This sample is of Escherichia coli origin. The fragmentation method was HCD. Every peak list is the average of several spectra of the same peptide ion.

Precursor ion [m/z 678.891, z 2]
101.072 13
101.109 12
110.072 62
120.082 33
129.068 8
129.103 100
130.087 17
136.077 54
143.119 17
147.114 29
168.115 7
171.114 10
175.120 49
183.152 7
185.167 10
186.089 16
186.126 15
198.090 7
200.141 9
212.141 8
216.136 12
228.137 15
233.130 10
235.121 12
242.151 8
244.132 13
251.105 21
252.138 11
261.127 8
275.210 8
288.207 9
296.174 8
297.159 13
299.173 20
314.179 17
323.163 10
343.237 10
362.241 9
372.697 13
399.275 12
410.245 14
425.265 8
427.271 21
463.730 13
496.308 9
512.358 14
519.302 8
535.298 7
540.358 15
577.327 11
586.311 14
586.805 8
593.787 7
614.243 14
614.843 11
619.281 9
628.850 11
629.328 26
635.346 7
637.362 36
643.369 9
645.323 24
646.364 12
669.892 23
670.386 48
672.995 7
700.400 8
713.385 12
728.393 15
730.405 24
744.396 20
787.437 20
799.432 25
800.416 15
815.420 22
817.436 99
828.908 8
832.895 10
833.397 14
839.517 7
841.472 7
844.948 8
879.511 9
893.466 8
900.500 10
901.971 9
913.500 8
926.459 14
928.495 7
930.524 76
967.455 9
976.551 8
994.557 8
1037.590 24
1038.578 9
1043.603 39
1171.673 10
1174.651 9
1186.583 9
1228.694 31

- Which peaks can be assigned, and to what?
  - 101.072: imm. Q
- 101.109: a(1)
- 110.072: imm. H
- 120.082: imm. F
- 168.115: b(2)-H2O
- 175.120: y(1)
- 186.089: int(GQ)
- 186.126: b(2)
- 242.151: int(QL)
- 288.207: y(2)
- 296.174: b(3)-H2O
- 297.159: b(3)-NH3
- 299.173: int(GQL)
- 314.179: b(3)
- 399.275: a(4)
- 410.245: b(4)-NH3
- 425.265: y(3)
- 427.271: b(4)
- 496.308: y(4)
- 512.358: a(5)
- 535.298: b(10)++
- 540.358: b(5)
- 577.327: y(10)-H2O++
- 614.843: y(11)++
- 643.369: y(5)
- 669.892: parent-H2O++
- 670.386: parent-NH3++
- 713.385: y(6)-NH3
- 730.405: y(6)
- 799.432: y(7)-H2O
- 800.416: y(7)-NH3
- 817.436: y(7)
- 913.500: y(8)-NH3
- 930.524: y(8)
- 1043.603: y(9)
- 1171.673: y(10)
- 1228.694: y(11)

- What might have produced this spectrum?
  {"KGQLLSSFAHLR": "high"}